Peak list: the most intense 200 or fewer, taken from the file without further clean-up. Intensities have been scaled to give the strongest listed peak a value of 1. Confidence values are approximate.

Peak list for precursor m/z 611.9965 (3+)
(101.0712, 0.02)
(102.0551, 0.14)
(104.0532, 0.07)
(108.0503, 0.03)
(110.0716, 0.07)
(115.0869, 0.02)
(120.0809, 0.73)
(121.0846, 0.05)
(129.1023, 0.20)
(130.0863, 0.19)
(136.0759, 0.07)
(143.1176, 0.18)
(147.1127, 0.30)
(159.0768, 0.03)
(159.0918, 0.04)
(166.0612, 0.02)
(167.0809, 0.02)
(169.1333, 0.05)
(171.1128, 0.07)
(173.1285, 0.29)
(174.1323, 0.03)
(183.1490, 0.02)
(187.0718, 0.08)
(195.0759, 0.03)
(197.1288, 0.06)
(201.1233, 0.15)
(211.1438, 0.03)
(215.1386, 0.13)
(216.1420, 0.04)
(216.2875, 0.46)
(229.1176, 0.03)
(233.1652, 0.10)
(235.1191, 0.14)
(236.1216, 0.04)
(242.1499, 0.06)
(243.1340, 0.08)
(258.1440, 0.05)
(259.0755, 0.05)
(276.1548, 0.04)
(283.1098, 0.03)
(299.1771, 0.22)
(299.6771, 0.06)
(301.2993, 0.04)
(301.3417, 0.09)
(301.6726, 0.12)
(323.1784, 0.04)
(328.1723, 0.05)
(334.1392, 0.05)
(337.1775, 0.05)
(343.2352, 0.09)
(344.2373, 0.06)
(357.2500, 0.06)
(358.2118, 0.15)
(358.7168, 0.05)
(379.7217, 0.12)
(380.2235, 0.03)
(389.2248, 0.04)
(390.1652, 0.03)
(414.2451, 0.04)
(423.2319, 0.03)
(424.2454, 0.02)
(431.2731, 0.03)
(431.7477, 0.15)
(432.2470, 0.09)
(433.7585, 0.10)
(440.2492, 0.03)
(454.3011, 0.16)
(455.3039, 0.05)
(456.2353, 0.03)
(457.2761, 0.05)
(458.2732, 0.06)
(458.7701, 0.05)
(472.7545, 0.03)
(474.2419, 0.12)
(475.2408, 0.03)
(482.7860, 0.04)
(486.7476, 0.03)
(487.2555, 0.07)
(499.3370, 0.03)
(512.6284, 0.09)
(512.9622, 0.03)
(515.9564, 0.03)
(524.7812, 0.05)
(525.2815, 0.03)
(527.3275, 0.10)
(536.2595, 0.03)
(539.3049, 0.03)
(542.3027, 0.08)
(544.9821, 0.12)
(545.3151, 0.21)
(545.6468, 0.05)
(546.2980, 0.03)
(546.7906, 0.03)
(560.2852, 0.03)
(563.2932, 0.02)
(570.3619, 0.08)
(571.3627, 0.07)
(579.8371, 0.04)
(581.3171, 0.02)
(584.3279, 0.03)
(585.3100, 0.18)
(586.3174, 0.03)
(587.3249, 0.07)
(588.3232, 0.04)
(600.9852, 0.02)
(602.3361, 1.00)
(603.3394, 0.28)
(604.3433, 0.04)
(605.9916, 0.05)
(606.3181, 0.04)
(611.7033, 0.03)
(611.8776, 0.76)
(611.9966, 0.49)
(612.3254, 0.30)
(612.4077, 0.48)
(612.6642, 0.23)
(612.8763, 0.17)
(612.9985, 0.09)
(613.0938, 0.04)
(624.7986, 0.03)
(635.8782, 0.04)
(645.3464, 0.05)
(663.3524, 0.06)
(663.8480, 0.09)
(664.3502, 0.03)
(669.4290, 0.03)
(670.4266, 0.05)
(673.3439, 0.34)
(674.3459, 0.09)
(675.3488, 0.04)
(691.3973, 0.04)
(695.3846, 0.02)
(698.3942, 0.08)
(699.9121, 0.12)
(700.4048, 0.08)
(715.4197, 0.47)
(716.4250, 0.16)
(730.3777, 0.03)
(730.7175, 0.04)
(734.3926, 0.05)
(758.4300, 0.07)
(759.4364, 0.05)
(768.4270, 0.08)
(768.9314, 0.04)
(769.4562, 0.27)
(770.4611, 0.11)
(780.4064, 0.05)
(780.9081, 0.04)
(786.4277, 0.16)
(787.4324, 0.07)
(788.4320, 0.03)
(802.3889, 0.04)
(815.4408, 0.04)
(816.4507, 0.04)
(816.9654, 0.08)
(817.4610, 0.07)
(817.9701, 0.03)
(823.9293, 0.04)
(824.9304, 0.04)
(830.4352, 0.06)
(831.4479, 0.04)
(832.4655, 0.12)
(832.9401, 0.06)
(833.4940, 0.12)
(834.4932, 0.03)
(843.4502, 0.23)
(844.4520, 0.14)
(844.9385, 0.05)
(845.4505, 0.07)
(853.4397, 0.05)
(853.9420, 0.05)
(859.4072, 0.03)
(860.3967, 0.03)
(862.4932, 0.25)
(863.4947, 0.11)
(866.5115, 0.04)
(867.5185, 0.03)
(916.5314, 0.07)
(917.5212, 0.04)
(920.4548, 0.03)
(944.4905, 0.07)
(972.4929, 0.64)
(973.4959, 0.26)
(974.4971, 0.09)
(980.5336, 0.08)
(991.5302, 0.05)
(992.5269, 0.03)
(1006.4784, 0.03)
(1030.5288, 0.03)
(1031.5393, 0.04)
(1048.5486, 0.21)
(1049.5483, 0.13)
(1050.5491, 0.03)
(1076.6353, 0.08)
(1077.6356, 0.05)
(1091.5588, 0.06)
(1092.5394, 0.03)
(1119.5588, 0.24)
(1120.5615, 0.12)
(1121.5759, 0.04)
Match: GLSRQMIGEFLGNRQK - 99%
Mods: none
Elemental formula: C78H132N26O23S
Calculated mass: 1832.9679 Da
Precursor mass error: -0.1 ppm
Backbone bonds with an ion: 14 of 15
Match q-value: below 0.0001
Observed mass: 1832.968 Da
Order not shown by the fragments: G1-L2
Peak assignments:
ion	m/z
y1+	147.1127
y3+	431.2731
y4+	545.3151
y5+	602.3361
y5++	301.6726
y6+	715.4197
y6++	358.2118
y7+	862.4932
y7++	431.7477
y8+	991.5302
y9+	1048.5486
y9++	524.7812
y10++	581.3171
b2+	171.1128
b3+	258.1440
b4+	414.2451
b5+	542.3027
b6+	673.3439
b6++	337.1775
b7+	786.4277
b8+	843.4502
b9+	972.4929
b9++	486.7476
b10+	1119.5588
b10++	560.2852
b14++	780.4064
y1-H2O+	129.1023
y1-NH3+	130.0863
y5-NH3+	585.3100
y6-NH3+	698.3942
y7-NH3++	423.2319
y14-NH3++	823.9293
b6-H2O++	328.1723
a2+	143.1176
a6+	645.3464
a7+	758.4300
a9+	944.4905
a10+	1091.5588
precursor-H2O+++	605.9916
precursor-NH3+++	606.3181
precursor+++	611.9966
internal-GE-CO	159.0768
internal-LS-CO	173.1285
internal-GE	187.0718
internal-LS	201.1233
internal-GEF	334.1392
imm. Q	101.0712
imm. E	102.0551
imm. M	104.0532
imm. F	120.0809
imm. F isotope	121.0846
internal-LS-CO isotope	174.1323
y6++ isotope	358.7168
y7++ isotope	432.2470
y9++ isotope	525.2815
y5-NH3+ isotope	586.3174
y5+ isotope	603.3394
y5+ 2nd isotope	604.3433
precursor+++ isotope	612.3254
precursor+++ 2nd isotope	612.6642
precursor+++ 3rd isotope	612.9985
b6+ isotope	674.3459
b6+ 2nd isotope	675.3488
y6+ isotope	716.4250
a7+ isotope	759.4364
b14++ isotope	780.9081
b7+ isotope	787.4324
b7+ 2nd isotope	788.4320
b8+ isotope	844.4520
b8+ 2nd isotope	845.4505
y7+ isotope	863.4947
b9+ isotope	973.4959
b9+ 2nd isotope	974.4971
y8+ isotope	992.5269
y9+ isotope	1049.5483
y9+ 2nd isotope	1050.5491
b10+ isotope	1120.5615

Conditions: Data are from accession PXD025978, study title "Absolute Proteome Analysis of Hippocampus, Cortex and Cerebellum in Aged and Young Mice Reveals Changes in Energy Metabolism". The sample under study is from Mus musculus. Sample conditions: strain: C57BL/10J; extract: SDS lysate, MED FASP LysC and trypsin digest. Cleaved with trypsin. The fragmentation method was HCD, and the measurements were made on Q Exactive HF.